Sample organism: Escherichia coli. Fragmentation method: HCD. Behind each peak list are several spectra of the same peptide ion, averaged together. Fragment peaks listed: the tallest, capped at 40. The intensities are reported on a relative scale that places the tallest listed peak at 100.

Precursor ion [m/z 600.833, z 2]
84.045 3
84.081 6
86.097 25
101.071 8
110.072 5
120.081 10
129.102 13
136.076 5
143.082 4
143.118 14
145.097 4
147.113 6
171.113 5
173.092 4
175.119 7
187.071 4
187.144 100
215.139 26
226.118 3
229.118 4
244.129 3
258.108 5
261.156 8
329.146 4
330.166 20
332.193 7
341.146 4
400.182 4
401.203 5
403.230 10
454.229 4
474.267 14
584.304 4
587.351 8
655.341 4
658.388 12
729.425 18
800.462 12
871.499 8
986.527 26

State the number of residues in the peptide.
A total of 13 residues.

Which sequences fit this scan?
* TLDAAAALAAANK 99%

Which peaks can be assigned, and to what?
immonium K-NH3 84.081, immonium L/I 86.097, y1-H2O 129.102, internal AA 143.082, y1 147.113, internal DA 187.071, a2 187.144, b2 215.139, internal LD 229.118, y2-NH3 244.129, internal DAA 258.108, y2 261.156, internal DAAA 329.146, b3 330.166, y3 332.193, b4 401.203, y4 403.230, b5-H2O 454.229, y5 474.267, y6 587.351, y7 658.388, y8 729.425, y9 800.462, y10 871.499, y11 986.527

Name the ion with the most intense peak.
m/z 187.144 is labelled a2, which refers to the first 2 residues (TL), charge 1+, minus CO.

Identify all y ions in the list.
y1, y2, y3, y4, y5, y6, y7, y8, y9, y10 and y11.

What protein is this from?
Glycine--tRNA ligase beta subunit (glyS, P00961), residues 572 to 584.

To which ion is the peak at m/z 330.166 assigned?
The signal at m/z 330.166 corresponds to b3, namely the first 3 residues (TLD), charge 1+.